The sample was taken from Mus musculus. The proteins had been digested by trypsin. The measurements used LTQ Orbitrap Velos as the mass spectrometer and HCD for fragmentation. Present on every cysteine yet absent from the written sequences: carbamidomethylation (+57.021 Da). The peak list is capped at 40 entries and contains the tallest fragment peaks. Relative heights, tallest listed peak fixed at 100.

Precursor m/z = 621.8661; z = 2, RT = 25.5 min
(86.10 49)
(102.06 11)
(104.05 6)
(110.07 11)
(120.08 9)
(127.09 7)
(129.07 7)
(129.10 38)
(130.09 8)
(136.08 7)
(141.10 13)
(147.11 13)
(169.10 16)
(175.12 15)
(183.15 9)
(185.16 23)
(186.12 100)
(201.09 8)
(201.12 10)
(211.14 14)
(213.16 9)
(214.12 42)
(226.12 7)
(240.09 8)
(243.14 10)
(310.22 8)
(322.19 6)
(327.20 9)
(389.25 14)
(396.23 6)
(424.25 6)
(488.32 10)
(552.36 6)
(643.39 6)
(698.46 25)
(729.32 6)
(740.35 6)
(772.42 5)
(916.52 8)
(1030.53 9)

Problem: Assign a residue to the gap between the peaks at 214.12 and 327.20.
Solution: The observed gap, 113.08, agrees with the residue mass of leucine or isoleucine (L/I), 113.08.

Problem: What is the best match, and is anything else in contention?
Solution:
  NVLSMPIVNKK | 0.99

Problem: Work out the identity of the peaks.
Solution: 86.10 [immonium L/I]; 104.05 [immonium M]; 129.10 [y(1)-H2O]; 130.09 [y(1)-NH3]; 147.11 [y(1)]; 183.15 [internal PI-CO]; 185.16 [internal VL-CO]; 186.12 [a(2)]; 201.12 [internal LS]; 211.14 [internal PI]; 213.16 [internal VL]; 214.12 [b(2)]; 243.14 [internal NK]; 327.20 [b(3)]; 389.25 [y(3)]; 396.23 [b(4)-H2O]; 424.25 [internal PIVN]; 488.32 [y(4)]; 698.46 [y(6)]